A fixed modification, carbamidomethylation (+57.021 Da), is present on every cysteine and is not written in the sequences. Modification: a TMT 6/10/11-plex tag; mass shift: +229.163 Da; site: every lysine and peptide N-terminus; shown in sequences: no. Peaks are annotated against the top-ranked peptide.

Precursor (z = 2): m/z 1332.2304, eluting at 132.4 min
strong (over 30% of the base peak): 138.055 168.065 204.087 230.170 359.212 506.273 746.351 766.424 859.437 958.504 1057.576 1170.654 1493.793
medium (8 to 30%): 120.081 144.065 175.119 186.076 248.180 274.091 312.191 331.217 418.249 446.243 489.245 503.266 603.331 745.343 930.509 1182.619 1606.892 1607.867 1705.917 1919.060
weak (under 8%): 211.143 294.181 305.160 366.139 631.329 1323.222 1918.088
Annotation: y1 175.12 | y4 506.27 | y6 766.42 | y10 1182.62 | y13 1493.79 | y14 1606.89 | y17 1918.09 | b1 359.21 | b2 446.24 | b3 503.27 | b4 631.33 | b5 746.35 | b6 859.44 | b7 958.50 | b8 1057.58 | b9 1170.65 | y2-NH3 305.16 | y4-NH3 489.25 | a1 331.22 | a2 418.25 | a4 603.33 | a7 930.51 | precursor-H2O++ 1323.22 | int LP 211.14 | int PLT-H2O 294.18 | int PLT 312.19 | imm. F 120.08 | cleaved tag 230.17
Proposed sequence: ESGQDLVVLPLTITSDFIPSFR [0.99]
Modifications: only the fixed ones
Molecular formula: C119[13C]4H196N27[15N]O37
Precursor error: +1.6 ppm
Backbone bonds with an ion: 13 of 21
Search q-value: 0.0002
Stretches of unproven order: P10-T12, I13-D16, F17-I18, P19-F21

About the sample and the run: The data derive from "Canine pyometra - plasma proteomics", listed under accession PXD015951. The sample analysed here came from Canis lupus familiaris. The sample: material: blood plasma. Enzyme used for proteolysis: trypsin. The instrument used was Q Exactive Plus.